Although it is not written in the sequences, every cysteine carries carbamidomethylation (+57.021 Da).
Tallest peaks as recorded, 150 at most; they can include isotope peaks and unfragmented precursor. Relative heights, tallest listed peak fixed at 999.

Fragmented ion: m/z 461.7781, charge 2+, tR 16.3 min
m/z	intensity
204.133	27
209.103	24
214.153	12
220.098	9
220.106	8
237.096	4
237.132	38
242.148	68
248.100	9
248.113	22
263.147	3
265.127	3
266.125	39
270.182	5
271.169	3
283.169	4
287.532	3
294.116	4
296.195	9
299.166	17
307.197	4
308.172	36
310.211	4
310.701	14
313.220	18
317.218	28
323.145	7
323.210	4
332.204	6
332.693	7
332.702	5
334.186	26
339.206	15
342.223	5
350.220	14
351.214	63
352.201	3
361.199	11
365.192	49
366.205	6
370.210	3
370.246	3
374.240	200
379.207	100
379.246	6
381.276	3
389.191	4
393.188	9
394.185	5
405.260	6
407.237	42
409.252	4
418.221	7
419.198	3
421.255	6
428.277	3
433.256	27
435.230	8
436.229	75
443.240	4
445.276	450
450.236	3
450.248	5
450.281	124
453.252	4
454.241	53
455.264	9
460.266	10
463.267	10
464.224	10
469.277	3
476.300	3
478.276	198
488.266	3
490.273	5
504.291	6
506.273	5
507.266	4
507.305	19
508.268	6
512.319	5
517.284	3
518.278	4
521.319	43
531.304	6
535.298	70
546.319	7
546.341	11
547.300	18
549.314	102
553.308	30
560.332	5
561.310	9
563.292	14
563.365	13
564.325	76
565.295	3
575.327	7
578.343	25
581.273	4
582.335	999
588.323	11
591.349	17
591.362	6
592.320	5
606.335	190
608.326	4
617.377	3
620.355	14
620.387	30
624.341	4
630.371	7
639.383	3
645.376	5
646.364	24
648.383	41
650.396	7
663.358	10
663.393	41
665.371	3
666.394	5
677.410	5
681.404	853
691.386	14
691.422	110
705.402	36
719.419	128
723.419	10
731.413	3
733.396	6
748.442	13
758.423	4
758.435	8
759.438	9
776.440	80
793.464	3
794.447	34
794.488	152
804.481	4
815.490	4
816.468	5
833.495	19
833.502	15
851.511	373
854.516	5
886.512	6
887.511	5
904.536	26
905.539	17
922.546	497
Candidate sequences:
* AGIVHAGIGK - near certain, 99%
Modified residues: none; Elemental formula: C41H71N13O11; Calculated mass: 921.5396 Da; Share of listed intensity explained: 79%; Cleavages seen: 9 of 9; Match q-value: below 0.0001; Organism: Caulobacter vibrioides; Precursor neutral mass: 921.542 Da
Fragment ions: 204.133 -> y2 | 209.103 -> internal HA | 214.153 -> a3 | 237.132 -> internal VH | 242.148 -> b3 | 266.125 -> internal HAG | 270.182 -> internal GIV | 308.172 -> internal VHA | 317.218 -> y3 | 323.210 -> b4-H2O | 332.693 -> y7-NH3++ | 350.220 -> internal IVH | 365.192 -> internal VHAG | 374.240 -> y4 | 379.207 -> internal HAGI | 407.237 -> internal GIVH | 421.255 -> internal IVHA | 445.276 -> y5 | 450.281 -> a5 | 478.276 -> b5 | 521.319 -> a6 | 531.304 -> b6-H2O | 549.314 -> b6 | 578.343 -> a7 | 582.335 -> y6 | 588.323 -> b7-H2O | 606.335 -> b7 | 681.404 -> y7 | 691.422 -> a8 | 719.419 -> b8 | 748.442 -> a9 | 758.435 -> b9-H2O | 776.440 -> b9 | 794.488 -> y8 | 851.511 -> y9 | 922.546 -> p

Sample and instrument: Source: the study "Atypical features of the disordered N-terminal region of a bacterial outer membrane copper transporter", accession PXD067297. The biological material was derived from Caulobacter vibrioides NA1000. Sample details: strain: NA1000; medium: PYE. Proteolysis: trypsin. The mass spectrometer was timsTOF Pro.